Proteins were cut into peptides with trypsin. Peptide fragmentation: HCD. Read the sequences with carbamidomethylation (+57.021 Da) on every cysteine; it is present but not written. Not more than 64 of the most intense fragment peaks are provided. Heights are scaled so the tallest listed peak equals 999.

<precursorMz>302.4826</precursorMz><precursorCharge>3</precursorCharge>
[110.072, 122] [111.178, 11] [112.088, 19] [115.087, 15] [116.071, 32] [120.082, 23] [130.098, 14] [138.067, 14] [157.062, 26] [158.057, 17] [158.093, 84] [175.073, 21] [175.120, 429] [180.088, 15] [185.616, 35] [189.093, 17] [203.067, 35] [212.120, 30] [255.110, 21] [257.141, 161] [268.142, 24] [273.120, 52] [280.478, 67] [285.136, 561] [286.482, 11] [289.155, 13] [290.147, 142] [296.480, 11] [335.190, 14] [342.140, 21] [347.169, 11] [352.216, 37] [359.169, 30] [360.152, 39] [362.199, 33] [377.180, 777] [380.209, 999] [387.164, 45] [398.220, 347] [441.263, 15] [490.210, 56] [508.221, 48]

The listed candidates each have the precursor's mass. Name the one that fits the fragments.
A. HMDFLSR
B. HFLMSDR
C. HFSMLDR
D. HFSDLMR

Answer B: HFLMSDR.

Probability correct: 0.99
Peak assignments: 110.072 (immonium H); 112.088 (immonium R-NH3); 120.082 (immonium F); 158.093 (y1-NH3+); 175.073 (internal-SD-CO); 175.120 (y1+); 180.088 (y3-H2O++); 189.093 (y3++); 203.067 (internal-SD); 257.141 (a2+); 273.120 (y2-NH3+); 285.136 (b2+); 290.147 (y2+); 296.480 (precursor-H2O+++); 359.169 (y3-H2O+); 360.152 (y3-NH3+); 377.180 (y3+); 380.209 (b3-H2O+); 398.220 (b3+); 490.210 (y4-H2O+); 508.221 (y4+)